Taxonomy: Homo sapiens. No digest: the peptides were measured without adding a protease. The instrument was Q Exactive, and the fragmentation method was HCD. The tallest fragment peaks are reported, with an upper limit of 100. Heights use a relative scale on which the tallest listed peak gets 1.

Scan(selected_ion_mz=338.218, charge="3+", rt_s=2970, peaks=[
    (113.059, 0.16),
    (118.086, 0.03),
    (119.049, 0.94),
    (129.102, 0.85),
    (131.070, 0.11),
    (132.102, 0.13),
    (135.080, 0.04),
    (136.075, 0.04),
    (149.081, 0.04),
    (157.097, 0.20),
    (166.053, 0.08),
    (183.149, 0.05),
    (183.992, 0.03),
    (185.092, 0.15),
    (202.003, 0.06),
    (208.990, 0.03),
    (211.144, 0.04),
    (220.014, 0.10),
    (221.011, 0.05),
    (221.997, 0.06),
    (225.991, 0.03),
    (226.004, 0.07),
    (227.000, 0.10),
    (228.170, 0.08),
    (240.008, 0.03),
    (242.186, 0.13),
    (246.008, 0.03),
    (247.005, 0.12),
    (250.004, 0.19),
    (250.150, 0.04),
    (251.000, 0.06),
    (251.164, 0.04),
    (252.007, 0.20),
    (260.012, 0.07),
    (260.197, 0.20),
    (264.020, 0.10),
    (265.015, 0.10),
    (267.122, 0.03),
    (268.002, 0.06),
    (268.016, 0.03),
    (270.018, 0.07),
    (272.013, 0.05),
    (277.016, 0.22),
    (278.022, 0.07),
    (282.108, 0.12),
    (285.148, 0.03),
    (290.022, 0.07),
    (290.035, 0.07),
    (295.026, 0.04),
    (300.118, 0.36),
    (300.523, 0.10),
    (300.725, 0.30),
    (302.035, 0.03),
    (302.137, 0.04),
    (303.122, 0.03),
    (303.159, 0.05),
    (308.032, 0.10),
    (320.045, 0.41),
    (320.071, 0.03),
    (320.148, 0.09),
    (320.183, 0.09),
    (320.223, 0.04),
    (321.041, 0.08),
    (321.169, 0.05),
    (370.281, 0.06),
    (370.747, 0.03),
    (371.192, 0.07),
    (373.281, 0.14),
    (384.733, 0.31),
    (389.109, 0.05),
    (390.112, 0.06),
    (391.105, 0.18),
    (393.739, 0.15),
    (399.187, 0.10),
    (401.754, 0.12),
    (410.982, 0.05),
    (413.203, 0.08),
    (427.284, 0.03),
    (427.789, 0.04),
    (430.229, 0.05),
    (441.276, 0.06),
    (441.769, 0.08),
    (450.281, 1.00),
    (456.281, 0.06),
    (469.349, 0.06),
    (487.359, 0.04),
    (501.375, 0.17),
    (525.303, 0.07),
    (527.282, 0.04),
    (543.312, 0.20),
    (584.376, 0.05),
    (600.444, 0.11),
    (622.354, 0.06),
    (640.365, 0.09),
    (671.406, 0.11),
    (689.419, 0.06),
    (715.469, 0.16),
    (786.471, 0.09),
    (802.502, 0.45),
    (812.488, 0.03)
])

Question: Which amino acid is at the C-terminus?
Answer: L/I = leucine or isoleucine.

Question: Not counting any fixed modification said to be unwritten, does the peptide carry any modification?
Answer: The answer is no.

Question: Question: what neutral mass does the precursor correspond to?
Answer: Multiplying (m/z − 1.00728) by 3 gives a neutral mass of 1011.632 Da.

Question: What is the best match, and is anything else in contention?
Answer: LPSDVKLKL - 99%

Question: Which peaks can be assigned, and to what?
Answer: {"450.281": "y8^2+", "802.502": "y7", "300.118": "int PSD", "300.725": "y5^2+", "260.197": "y2", "501.375": "y4", "715.469": "y6", "373.281": "y3", "132.102": "y1", "242.186": "y2-18", "401.754": "y7^2+", "282.108": "int PSD-18", "600.444": "y5", "300.523": "y8^3+", "399.187": "int PSDV", "640.365": "b6", "413.203": "b4", "441.769": "y8-17^2+", "370.281": "int KLK", "441.276": "b8^2+", "456.281": "int DVKL", "469.349": "int VKLK", "622.354": "b6-18", "430.229": "int SDVK", "183.149": "a2", "527.282": "int PSDVK", "211.144": "b2"}